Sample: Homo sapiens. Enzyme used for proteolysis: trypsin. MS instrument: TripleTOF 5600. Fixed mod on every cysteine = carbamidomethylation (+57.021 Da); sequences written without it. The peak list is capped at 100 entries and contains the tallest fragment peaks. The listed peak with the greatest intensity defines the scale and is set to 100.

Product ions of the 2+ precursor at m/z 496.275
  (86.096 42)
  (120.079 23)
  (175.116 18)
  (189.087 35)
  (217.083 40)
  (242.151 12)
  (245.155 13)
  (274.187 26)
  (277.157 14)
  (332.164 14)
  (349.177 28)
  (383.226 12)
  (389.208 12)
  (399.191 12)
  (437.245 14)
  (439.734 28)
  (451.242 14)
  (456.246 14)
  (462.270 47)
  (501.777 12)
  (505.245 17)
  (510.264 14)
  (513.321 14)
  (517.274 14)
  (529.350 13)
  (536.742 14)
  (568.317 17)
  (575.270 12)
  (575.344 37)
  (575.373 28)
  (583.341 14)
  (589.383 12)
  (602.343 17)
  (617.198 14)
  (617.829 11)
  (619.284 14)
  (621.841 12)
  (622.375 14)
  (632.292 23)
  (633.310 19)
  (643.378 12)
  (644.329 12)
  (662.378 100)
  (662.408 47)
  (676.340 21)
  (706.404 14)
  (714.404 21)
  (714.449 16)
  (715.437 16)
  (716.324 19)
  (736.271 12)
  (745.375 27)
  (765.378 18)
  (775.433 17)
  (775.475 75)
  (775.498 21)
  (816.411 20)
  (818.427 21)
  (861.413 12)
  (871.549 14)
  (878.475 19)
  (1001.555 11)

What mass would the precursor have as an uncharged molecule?
990.535 Da; that is (m/z − 1.00728) times 2.

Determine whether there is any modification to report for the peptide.
No modification to report.

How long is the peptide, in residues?
9 residues in total.

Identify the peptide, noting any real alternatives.
SELSLISSR
Posterior probability: 99%

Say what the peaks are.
[(175.12, "y1"), (349.18, "y3"), (462.27, "y4"), (575.34, "y5"), (662.38, "y6"), (775.48, "y7"), (217.08, "b2"), (643.38, "b6"), (399.19, "b4-H2O"), (189.09, "a2"), (86.10, "imm. L/I")]

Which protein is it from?
ADAMTS-like protein 4 (ADAMTSL4, Q6UY14), residues 181 to 189.

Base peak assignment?
Ion y6 is the peak at m/z 662.378: the last 6 residues (SLISSR), charge 1+.

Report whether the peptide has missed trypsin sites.
No missed sites.

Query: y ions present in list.
y1, y3, y4, y5, y6 and y7.